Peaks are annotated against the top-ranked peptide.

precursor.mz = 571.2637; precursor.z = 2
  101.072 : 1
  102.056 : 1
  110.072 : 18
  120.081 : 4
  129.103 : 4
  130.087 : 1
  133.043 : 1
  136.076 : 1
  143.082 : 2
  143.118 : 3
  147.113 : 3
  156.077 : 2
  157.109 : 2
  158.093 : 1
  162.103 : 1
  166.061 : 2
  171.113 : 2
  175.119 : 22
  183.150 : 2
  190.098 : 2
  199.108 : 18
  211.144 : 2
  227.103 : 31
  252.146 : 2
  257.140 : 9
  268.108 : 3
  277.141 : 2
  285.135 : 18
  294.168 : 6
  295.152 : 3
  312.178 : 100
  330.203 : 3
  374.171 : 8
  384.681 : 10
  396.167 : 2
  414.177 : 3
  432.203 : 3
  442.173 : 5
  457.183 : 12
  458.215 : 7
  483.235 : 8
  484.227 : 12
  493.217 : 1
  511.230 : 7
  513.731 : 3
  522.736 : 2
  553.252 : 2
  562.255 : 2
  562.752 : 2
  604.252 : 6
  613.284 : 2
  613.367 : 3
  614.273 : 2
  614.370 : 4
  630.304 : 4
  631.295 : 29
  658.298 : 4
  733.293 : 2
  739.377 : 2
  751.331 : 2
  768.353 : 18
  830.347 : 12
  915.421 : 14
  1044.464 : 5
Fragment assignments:
102.056,immonium E
110.072,immonium H
120.081,immonium F
157.109,y1-H2O
158.093,y1-NH3
175.119,y1
199.108,a2
227.103,b2
257.140,internal FH-CO
285.135,internal FH
294.168,y2-H2O
295.152,y2-NH3
312.178,y2
374.171,b3
384.681,y6²⁺
396.167,internal EFH-H2O
414.177,internal EFH
432.203,internal FHF
457.183,internal HFGD
458.215,y7²⁺
483.235,a4
484.227,y4
493.217,b4-H2O
511.230,b4
513.731,y8-H2O²⁺
522.736,y8²⁺
562.255,p-H2O²⁺
562.752,p-NH3²⁺
613.284,y5-H2O
614.273,y5-NH3
630.304,a5
631.295,y5
658.298,b5
751.331,y6-NH3
768.353,y6
830.347,b7
915.421,y7
1044.464,y8
Top candidate: PEFHFGDHR
Est. probability: 0.99
Modified residues: none; Chemical formula: C52H68N16O14; Error: +2.4 ppm; Backbone bonds with an ion: 7 of 8; Observed mass: 1140.513 Da; Peptide ends: one end was not made by the enzyme; Residues the ladder does not order: G6-D7

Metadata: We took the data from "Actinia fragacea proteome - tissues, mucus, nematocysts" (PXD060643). Source species: Actinia fragacea. The enzyme used for digestion was trypsin. Recorded with HCD fragmentation (instrument: Q Exactive HF).